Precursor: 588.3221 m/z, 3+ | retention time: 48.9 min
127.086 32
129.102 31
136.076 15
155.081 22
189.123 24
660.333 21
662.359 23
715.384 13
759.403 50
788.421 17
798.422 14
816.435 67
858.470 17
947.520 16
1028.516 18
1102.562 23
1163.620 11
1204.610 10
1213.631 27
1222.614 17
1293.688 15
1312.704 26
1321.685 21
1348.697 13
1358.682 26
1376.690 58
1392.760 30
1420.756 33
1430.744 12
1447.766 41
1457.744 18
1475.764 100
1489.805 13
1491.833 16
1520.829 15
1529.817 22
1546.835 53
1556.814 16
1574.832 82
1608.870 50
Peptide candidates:
#1 GPSAVRFTPDGKYVVVA (0.99)
Molecular formula: C81H127N21O23
Precursor error: +1.8 ppm
Intensity explained: 64%
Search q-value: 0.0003
Organism: Bos taurus
Observed mass: 1761.944 Da
Residues the ladder does not order: G1-P2, S3-F7, P9-D10, G11-K12, V16-A17
Marked peaks: {"a2": 127.086, "Imm-Y": 136.076, "b2": 155.081, "y2": 189.123, "internal PDGKYV": 660.333, "b7": 715.384, "b8-H2O": 798.422, "b8": 816.435, "y9": 947.520, "b10": 1028.516, "b12": 1213.631, "a13": 1348.697, "b13-H2O": 1358.682, "b13": 1376.690, "a14": 1447.766, "b14-H2O": 1457.744, "b14": 1475.764, "a15": 1546.835, "b15-H2O": 1556.814, "b15": 1574.832, "y15": 1608.870}

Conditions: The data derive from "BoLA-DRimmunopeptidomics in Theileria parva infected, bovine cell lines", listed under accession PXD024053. Sample species: Bos taurus. Immunopeptidomics of Theileria parva-infected bovine lymphocyte cell lines with defined BoLA genotypes, to identify parasite peptides presented by BoLA-I and BoLA-DR as candidate T-cell antigens. These runs hold BoLA-DR (ILA-21) eluted peptides from individual cell lines, split into pooled odd and even HPLC fractions. Which protease was used? None; the peptides were measured undigested.